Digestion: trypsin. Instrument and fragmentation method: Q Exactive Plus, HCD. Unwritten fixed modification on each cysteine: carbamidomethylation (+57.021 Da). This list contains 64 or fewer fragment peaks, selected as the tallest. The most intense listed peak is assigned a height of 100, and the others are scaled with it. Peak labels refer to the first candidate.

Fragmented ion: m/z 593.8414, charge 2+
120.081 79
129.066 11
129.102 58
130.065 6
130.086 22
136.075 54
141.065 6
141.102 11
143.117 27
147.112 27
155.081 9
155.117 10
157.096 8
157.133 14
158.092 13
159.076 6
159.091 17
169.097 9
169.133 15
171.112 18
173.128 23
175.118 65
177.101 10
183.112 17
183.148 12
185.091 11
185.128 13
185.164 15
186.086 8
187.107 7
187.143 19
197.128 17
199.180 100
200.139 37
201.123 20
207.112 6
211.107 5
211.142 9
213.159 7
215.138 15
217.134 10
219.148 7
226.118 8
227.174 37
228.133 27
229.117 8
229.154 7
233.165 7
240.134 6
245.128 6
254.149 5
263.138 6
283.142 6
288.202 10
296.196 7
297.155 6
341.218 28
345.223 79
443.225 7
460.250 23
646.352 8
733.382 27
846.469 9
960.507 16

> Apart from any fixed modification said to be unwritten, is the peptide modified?
Yes, it has deamidation on N8.

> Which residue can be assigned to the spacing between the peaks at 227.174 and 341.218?
A difference of 114.044 is observed; it matches asparagine (N), residue mass 114.043.

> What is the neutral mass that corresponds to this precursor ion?
It is 1185.668 Da, since (m/z − 1.00728) × 2 gives that value.

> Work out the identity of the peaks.
| m/z | ion |
|---|---|
| 175.118 | y1+ +R |
| 288.202 | y2+ +L |
| 345.223 | y3+ +G |
| 460.250 | y4+ +N(deam) |
| 646.352 | y6+ +SV |
| 733.382 | y7+ +S |
| 846.469 | y8+ +I |
| 960.507 | y9+ +N |
| 227.174 | b2+ +II |
| 341.218 | b3+ +N |
| 158.092 | y1-NH3+ |
| 443.225 | y4-NH3+ |
| 199.180 | a2+ |

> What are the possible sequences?
IINISSVN(deam)GLR
Estimated confidence: 0.99
Also possible: none found

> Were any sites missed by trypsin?
No missed cleavages.